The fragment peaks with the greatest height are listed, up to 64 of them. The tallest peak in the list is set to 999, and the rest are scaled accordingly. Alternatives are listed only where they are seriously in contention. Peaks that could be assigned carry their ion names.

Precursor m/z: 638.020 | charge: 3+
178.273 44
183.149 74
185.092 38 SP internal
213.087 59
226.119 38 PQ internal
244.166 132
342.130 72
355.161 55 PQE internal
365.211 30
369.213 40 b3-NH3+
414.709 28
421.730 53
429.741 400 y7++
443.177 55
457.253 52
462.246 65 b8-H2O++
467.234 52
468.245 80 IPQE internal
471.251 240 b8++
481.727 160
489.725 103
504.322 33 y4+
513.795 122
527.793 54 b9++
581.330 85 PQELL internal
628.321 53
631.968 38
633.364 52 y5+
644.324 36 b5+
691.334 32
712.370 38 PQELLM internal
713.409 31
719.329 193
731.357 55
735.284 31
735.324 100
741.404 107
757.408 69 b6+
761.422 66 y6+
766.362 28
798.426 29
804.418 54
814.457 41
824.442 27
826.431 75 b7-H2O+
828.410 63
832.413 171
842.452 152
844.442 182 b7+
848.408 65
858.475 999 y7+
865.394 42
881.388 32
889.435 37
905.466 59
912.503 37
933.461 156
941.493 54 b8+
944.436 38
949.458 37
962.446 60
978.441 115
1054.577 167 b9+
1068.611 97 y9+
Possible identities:
- KKEEEISPIPQELLMK | very high
PTMs: none; Elemental formula: C85H146N20O27S; Intensity explained: 50%; Cleavages seen: 8 of 15; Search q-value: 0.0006; Source protein: DNA replication licensing factor MCM2 (MCM2, P29469); Protein positions: 750-765; Precursor neutral mass: 1911.038 Da; Residues whose order the peaks leave open: K1-E5, L13-K16

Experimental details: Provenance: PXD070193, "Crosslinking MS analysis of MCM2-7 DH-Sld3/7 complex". The sample under study is from Saccharomyces cerevisiae. For digestion, trypsin was used. Note that the instrument was Orbitrap Fusion Lumos.